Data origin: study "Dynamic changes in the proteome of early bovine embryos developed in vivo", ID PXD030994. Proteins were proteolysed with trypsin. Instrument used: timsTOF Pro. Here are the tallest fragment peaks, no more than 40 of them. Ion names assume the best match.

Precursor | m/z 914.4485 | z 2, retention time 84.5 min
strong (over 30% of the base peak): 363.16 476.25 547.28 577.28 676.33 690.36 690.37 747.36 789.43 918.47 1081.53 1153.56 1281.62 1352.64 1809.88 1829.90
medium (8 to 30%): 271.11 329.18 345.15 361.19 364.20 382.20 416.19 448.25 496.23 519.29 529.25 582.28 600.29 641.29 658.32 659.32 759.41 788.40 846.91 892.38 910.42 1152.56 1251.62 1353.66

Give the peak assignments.
int(SQL) 329.18, b_3-H2O 345.15, b_3 363.16, a_4 448.25, b_4 476.25, a_5 519.29, b_5 547.28, y_5 577.28, b_6-H2O 658.32, b_6 676.33, y_6 690.37, b_7 747.36, y_14-H2O++ 788.40, y_7 789.43, b_8 910.42, y_8 918.47, y_9 1081.53, y_10 1152.56, b_11 1251.62, y_11 1281.62, y_12 1352.64

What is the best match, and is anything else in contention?
FSQLAEAYEVLSDEVK (99%)

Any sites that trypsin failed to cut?
No, none.

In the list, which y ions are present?
y5, y6, y7, y8, y9, y10, y11 and y12.

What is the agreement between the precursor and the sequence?
Calculation gives m/z 914.4542, hence an error of -6.2 ppm.

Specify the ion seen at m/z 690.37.
m/z 690.37: y_6, the last 6 residues (LSDEVK), charge 1+.